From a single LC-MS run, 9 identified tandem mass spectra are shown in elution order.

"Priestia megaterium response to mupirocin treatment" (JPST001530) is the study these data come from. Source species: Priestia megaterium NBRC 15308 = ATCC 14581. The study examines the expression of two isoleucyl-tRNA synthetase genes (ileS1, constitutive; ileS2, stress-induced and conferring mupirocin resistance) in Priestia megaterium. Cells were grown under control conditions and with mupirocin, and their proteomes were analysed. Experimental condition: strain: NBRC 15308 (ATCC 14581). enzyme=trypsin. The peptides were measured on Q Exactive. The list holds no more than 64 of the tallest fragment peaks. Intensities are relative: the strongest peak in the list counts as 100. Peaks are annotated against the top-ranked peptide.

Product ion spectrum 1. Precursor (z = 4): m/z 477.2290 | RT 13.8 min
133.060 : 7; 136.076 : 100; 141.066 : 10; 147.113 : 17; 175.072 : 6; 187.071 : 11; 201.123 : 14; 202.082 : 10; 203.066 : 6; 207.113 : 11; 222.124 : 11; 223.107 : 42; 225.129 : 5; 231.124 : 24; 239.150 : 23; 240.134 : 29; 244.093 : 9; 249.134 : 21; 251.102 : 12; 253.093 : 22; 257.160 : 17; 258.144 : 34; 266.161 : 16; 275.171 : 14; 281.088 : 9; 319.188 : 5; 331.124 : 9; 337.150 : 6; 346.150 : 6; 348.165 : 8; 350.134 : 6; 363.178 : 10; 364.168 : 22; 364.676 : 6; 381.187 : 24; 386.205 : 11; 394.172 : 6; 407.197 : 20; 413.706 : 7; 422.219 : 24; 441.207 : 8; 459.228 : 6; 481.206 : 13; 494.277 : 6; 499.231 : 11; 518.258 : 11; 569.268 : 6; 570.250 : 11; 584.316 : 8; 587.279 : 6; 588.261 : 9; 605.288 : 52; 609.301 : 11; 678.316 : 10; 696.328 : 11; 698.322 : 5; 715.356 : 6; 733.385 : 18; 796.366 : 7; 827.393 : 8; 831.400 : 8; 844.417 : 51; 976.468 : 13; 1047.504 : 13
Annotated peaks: 136.076 [immonium Y]; 147.113 [y1]; 175.072 [internal DS-CO]; 187.071 [internal AD]; 202.082 [internal SN]; 203.066 [internal DS]; 223.107 [internal SY-CO]; 244.093 [internal DQ]; 249.134 [b2-NH3]; 251.102 [internal SY]; 253.093 [internal HD]; 257.160 [y2-H2O]; 258.144 [y2-NH3]; 266.161 [b2]; 275.171 [y2]; 331.124 [internal SNE]; 350.134 [internal YAD]; 363.178 [b3-H2O]; 381.187 [b3]; 386.205 [y3-H2O]; 422.219 [y7-H2O++]; 481.206 [internal HDID]; 494.277 [b4]; 518.258 [y4]; 587.279 [y5-H2O]; 588.261 [y5-NH3]; 605.288 [y5]; 609.301 [b5]; 678.316 [b6-H2O]; 696.328 [b6]; 733.385 [y6]; 844.417 [y7-NH3]; 976.468 [y8]; 1047.504 [y9]
ID: KHDIDSYADQKSNEQK 0.99

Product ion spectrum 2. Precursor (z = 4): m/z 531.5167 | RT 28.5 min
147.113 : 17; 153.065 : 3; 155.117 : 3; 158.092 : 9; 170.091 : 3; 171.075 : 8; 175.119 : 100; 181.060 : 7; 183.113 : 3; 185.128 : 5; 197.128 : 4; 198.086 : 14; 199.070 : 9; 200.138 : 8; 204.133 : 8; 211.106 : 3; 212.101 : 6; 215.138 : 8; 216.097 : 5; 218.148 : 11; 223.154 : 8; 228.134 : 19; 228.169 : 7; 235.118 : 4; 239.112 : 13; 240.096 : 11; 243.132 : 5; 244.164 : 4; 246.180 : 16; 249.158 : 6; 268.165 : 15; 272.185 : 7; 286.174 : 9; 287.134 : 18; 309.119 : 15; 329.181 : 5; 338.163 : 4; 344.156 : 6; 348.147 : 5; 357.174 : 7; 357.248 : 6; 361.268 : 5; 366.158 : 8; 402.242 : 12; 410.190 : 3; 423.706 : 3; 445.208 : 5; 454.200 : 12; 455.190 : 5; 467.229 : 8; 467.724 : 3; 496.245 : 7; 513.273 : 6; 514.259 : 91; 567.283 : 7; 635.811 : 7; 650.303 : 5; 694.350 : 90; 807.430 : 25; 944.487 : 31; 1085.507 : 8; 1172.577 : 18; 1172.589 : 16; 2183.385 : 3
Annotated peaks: 158.092 [y1-NH3]; 175.119 [y1]; 198.086 [b2-H2O]; 199.070 [b2-NH3]; 200.138 [internal QV-CO]; 216.097 [b2]; 228.134 [internal QV]; 235.118 [internal HP]; 239.112 [internal TH]; 344.156 [b3]; 357.174 [internal EQV]; 366.158 [internal HPM]; 402.242 [y3]; 454.200 [b4-H2O]; 455.190 [b4-NH3]; 467.229 [b8-H2O++]; 467.724 [b8-NH3++]; 513.273 [y4-H2O]; 514.259 [y4-NH3]; 567.283 [b5-H2O]; 650.303 [b16+++]; 694.350 [y5]; 807.430 [y6]; 944.487 [y7]; 1172.589 [y9]
ID: QSQQLQTHPMHIYEQVR 0.99

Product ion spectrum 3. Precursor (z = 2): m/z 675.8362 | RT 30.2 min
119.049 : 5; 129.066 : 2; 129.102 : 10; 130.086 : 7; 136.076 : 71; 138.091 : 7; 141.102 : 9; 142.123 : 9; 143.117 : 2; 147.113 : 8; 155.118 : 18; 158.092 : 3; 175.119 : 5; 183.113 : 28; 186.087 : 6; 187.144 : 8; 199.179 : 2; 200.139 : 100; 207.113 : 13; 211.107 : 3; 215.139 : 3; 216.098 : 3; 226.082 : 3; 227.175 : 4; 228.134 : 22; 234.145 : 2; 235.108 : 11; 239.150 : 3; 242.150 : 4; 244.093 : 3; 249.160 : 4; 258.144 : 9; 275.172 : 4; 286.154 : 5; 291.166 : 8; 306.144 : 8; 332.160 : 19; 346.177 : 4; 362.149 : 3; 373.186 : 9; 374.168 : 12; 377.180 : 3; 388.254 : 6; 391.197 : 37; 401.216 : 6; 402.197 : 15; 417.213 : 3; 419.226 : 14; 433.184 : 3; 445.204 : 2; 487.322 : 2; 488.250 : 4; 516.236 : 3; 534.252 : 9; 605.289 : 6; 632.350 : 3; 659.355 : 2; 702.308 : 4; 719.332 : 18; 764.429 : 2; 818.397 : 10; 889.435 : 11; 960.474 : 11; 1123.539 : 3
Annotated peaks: 129.102 [y1-H2O]; 130.086 [y1-NH3]; 136.076 [immonium Y]; 147.113 [y1]; 158.092 [internal NA-CO]; 186.087 [internal NA]; 200.139 [a2]; 207.113 [internal YA-CO]; 211.107 [b2-NH3]; 216.098 [internal DQ-CO]; 228.134 [b2]; 234.145 [y2]; 235.108 [internal YA]; 242.150 [internal AAV]; 244.093 [internal DQ]; 291.166 [y3]; 306.144 [internal YAA]; 373.186 [b3-H2O]; 374.168 [b3-NH3]; 391.197 [b3]; 401.216 [y4-H2O]; 402.197 [y4-NH3]; 419.226 [y4]; 445.204 [b4-NH3]; 534.252 [y5]; 605.289 [y6]; 702.308 [y7-NH3]; 719.332 [y7]; 818.397 [y8]; 889.435 [y9]; 960.474 [y10]; 1123.539 [y11]
ID: NLYAAVNADQGSK 0.99

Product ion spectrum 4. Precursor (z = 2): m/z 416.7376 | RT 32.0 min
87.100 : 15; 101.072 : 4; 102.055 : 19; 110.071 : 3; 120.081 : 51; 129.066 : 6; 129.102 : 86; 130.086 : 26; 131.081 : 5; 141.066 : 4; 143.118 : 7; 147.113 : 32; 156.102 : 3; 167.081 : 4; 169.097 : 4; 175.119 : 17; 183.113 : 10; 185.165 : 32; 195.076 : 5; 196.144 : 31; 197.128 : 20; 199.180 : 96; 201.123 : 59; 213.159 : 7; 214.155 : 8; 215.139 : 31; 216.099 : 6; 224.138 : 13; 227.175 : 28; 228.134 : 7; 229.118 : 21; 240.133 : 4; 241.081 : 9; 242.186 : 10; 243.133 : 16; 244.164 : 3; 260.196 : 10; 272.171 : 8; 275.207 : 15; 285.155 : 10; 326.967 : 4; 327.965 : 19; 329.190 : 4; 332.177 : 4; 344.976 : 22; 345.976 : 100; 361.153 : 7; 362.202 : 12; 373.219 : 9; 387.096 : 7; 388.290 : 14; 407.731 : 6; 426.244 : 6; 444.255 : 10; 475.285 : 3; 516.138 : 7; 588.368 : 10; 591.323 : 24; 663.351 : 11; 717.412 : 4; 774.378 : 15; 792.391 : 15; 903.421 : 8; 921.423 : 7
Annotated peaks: 101.072 [a1]; 120.081 [immonium F]; 175.119 [y1]; 214.155 [a2]; 224.138 [b2-H2O]; 272.171 [y2]; 373.219 [y3]; 407.731 [precursor-H2O++]; 426.244 [y4-H2O]; 444.255 [y4]; 591.323 [y5]
ID: QLFATPR 0.90

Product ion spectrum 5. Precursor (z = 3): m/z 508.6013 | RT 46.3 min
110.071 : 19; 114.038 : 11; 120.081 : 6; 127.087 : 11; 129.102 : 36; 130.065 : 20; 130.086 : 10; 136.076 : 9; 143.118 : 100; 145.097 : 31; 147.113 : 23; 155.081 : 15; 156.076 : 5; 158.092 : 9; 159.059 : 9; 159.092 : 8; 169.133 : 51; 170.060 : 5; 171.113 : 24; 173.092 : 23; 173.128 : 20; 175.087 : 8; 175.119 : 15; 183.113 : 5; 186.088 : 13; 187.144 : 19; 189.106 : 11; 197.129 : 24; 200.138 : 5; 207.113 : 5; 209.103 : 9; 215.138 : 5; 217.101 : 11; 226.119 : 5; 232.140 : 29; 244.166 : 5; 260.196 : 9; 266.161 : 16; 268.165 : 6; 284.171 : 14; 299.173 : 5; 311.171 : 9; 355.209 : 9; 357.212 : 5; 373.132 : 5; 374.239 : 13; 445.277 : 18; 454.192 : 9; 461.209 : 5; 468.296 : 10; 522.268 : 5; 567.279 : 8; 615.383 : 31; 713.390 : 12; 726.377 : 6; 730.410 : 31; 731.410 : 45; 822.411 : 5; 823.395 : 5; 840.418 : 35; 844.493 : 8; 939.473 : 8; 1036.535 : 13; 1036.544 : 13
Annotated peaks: 110.071 [immonium H]; 129.102 [y1-H2O]; 130.086 [y1-NH3]; 143.118 [a2]; 147.113 [y1]; 171.113 [b2]; 266.161 [y2-H2O]; 284.171 [y2]; 299.173 [y5++]; 311.171 [internal PVN]; 355.209 [y3]; 373.132 [internal NEE]; 468.296 [y4]; 726.377 [y6]; 822.411 [y7-H2O]; 823.395 [y7-NH3]; 840.418 [y7]; 1036.544 [y9]
ID: GLICTPVNEEIAHK 0.99

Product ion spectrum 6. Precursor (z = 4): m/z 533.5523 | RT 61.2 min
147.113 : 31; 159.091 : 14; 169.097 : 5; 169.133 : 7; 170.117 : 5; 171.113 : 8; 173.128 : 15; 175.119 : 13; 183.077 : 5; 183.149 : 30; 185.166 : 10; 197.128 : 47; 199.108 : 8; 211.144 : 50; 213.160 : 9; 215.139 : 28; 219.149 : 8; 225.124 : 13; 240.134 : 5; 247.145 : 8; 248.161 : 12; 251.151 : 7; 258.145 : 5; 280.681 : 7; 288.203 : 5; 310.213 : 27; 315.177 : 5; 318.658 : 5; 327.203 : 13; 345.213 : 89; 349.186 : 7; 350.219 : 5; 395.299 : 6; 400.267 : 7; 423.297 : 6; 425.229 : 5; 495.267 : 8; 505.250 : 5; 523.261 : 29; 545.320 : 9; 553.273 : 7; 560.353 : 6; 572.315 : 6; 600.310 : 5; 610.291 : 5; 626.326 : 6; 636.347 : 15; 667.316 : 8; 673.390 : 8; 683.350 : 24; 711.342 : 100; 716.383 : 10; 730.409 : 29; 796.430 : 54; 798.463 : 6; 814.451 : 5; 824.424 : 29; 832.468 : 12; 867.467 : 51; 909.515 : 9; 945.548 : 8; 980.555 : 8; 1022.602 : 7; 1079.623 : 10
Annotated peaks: 147.113 [y1]; 171.113 [internal IG]; 183.149 [internal LP-CO]; 185.166 [internal LV-CO]; 199.108 [internal PT]; 211.144 [internal LP]; 213.160 [internal LV]; 215.139 [a2]; 225.124 [b2-H2O]; 248.161 [y2]; 251.151 [internal LH]; 310.213 [internal PLV]; 315.177 [internal RTG]; 327.203 [y3-H2O]; 345.213 [y3]; 350.219 [internal VLH]; 423.297 [internal LPLV]; 425.229 [y9-H2O++]; 553.273 [b5-H2O]; 560.353 [internal PLVLH]; 673.390 [y7]; 711.342 [b7-H2O]; 730.409 [y8]; 824.424 [b8-H2O]; 867.467 [y9]; 980.555 [y10]; 1079.623 [y11]
ID: EIGDRTGLPLVLHGGTGIPTK 0.90

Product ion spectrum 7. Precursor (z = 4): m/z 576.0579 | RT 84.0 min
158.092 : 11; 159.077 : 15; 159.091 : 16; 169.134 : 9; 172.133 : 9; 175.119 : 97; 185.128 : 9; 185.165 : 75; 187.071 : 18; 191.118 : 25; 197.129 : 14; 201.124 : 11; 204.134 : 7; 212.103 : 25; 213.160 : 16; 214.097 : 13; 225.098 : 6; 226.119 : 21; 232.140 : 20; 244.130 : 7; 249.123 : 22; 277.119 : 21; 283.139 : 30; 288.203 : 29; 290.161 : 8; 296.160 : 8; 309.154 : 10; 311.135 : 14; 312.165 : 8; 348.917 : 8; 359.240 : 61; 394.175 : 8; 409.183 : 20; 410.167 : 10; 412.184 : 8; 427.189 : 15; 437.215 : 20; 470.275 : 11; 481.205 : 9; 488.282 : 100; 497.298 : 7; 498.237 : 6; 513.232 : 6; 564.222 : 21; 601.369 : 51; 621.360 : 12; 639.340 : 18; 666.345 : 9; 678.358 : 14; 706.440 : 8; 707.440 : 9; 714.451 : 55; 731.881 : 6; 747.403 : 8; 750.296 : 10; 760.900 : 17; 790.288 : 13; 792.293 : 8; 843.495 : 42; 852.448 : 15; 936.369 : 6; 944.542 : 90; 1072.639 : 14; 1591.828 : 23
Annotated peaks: 158.092 [y1-NH3]; 159.077 [internal EG-CO]; 175.119 [y1]; 185.128 [internal AI]; 185.165 [a2]; 187.071 [internal EG]; 201.124 [internal LS]; 212.103 [internal PN]; 213.160 [b2]; 244.130 [internal DK]; 249.123 [internal FE-CO]; 277.119 [internal FE]; 283.139 [internal PNA]; 288.203 [y2]; 359.240 [y3]; 470.275 [y4-H2O]; 488.282 [y4]; 601.369 [y5]; 639.340 [b7]; 678.358 [y12-H2O++]; 714.451 [y6]; 760.900 [y13++]; 843.495 [y7]; 944.542 [y8]; 1072.639 [y9]; 1591.828 [y14]
ID: VLSGPNAAAFEGDKTELIEAIR 0.99

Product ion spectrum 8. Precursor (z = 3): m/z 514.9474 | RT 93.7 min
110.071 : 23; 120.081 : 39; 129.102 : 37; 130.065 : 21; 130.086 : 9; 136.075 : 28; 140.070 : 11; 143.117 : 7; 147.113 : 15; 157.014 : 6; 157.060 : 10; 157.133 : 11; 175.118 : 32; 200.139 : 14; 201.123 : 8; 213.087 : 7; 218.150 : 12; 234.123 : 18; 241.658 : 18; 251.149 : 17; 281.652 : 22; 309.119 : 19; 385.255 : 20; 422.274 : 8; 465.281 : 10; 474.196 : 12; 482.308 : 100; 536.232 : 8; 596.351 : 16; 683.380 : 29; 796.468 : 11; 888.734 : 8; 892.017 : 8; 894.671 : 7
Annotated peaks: 120.081 [immonium F]; 175.118 [y1]; 201.123 [internal LS]; 213.087 [b2-H2O]; 241.658 [y4++]; 385.255 [y3]; 465.281 [y4-NH3]; 474.196 [b4-H2O]; 482.308 [y4]; 596.351 [y5]; 683.380 [y6]; 796.468 [y7]
ID: ETNFAAILSNPPIR 0.90

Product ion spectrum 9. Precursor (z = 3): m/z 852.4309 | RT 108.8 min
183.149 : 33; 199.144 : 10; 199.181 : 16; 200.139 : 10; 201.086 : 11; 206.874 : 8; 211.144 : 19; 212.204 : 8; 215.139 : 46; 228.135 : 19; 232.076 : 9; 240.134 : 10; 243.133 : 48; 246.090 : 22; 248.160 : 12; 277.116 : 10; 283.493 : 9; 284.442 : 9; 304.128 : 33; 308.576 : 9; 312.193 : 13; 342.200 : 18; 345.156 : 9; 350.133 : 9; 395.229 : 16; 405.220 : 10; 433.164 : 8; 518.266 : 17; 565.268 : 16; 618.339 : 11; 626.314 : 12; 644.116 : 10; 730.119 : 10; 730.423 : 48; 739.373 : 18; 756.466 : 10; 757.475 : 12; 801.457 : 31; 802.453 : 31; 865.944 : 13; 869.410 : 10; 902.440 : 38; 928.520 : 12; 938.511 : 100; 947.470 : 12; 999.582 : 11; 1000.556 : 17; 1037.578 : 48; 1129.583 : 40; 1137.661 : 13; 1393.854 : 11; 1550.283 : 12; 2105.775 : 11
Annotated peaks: 215.139 [a2]; 243.133 [b2]; 350.133 [internal EYG]; 518.266 [y4]; 730.423 [y6]; 801.457 [y7]; 802.453 [y7 iso1]; 938.511 [y8]; 1037.578 [y9]
ID: IEYGTVYSTFEEVVHALVNQTR 0.90